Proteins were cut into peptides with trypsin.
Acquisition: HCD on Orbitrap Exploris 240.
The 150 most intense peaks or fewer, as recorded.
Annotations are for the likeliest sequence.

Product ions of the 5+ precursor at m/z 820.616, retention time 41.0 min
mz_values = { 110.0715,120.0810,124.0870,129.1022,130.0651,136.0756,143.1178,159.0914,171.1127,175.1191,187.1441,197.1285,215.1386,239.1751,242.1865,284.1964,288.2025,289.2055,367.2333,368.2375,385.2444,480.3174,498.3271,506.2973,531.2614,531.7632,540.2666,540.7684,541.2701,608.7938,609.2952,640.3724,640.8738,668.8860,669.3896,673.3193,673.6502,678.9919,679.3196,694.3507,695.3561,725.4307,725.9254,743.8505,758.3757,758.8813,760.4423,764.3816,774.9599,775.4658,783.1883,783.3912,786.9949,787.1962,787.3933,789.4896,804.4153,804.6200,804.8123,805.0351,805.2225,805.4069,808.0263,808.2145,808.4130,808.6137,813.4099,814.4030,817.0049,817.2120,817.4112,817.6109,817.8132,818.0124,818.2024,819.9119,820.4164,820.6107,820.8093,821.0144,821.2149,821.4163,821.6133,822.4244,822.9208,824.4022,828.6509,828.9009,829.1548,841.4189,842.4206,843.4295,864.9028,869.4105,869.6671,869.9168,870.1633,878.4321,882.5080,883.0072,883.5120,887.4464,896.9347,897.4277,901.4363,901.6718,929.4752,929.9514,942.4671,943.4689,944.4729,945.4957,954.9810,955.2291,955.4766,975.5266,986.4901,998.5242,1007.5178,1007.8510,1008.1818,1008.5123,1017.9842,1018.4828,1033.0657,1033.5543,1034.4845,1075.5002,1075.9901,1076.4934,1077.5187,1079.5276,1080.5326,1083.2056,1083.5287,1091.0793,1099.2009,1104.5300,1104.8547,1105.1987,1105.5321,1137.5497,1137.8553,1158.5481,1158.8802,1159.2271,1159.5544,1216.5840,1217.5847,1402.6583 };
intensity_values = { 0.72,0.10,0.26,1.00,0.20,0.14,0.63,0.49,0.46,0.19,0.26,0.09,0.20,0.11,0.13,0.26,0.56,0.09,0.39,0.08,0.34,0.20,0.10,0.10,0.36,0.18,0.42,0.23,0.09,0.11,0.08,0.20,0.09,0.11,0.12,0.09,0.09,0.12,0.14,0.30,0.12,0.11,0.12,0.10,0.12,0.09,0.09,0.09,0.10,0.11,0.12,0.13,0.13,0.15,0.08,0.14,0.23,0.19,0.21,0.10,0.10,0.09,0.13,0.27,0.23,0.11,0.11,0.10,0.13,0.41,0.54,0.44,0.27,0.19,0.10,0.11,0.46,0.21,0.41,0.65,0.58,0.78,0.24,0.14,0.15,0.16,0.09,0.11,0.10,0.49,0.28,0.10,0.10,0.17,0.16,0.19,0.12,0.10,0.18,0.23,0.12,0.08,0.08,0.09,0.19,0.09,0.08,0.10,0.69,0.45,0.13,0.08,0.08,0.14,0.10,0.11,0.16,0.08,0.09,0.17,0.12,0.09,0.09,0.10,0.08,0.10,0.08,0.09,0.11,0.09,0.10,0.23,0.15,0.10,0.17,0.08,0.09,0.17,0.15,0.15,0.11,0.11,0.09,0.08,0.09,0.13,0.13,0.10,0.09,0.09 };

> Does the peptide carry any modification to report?
Yes (oxidation on M20).

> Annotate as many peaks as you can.
175.12 y(1), 288.20 y(2), 694.35 y(5), 841.42 y(6), 942.47 y(7), 1079.53 y(8), 540.27 y(8)^2, 1216.58 y(9), 608.79 y(9)^2, 1402.66 y(10), 758.38 y(11)^2, 1017.98 y(15)^2, 678.99 y(15)^3, 1075.50 y(16)^2, 1158.55 y(27)^3, 171.11 b(2), 284.20 b(3), 385.24 b(4), 498.33 b(5), 789.49 b(7), 774.96 b(14)^2, 882.51 b(16)^2, 1033.07 b(18)^2, 1007.52 b(25)^3, 824.40 y(6)-NH3, 531.26 y(8)-H2O^2, 878.43 y(13)-NH3^2, 367.23 b(4)-H2O, 480.32 b(5)-H2O, 143.12 a(2), 817.00 precursor-H2O^5, 817.21 precursor-NH3^5, 820.61 precursor^5, 187.14 int(LT-CO), 197.13 int(LT-H2O), 215.14 int(LT), 242.19 int(LK), 506.30 int(TLKY), 110.07 immonium H, 120.08 immonium F, 136.08 immonium Y, 159.09 immonium W, 289.21 y(2)+i, 368.24 b(4)-H2O+i, 531.76 y(8)-H2O^2+i, 540.77 y(8)^2+i, 541.27 y(8)^2+2i, 609.30 y(9)^2+i, 695.36 y(5)+i, 758.88 y(11)^2+i, 775.47 b(14)^2+i, 817.41 precursor-NH3^5+i, 817.61 precursor-NH3^5+2i, 817.81 precursor-NH3^5+3i, 820.81 precursor^5+i, 821.01 precursor^5+2i, 821.21 precursor^5+3i, 842.42 y(6)+i, 843.43 y(6)+2i, 883.01 b(16)^2+i, 883.51 b(16)^2+2i, 943.47 y(7)+i, 944.47 y(7)+2i, 1007.85 b(25)^3+i, 1008.18 b(25)^3+2i, 1008.51 b(25)^3+3i, 1018.48 y(15)^2+i, 1080.53 y(8)+i, 1158.88 y(27)^3+i, 1217.58 y(9)+i

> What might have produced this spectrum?
GILTLKYPIEHGIITNWDDM[Oxidation]EKIWHHTFYNELR
Confidence in the match: 0.99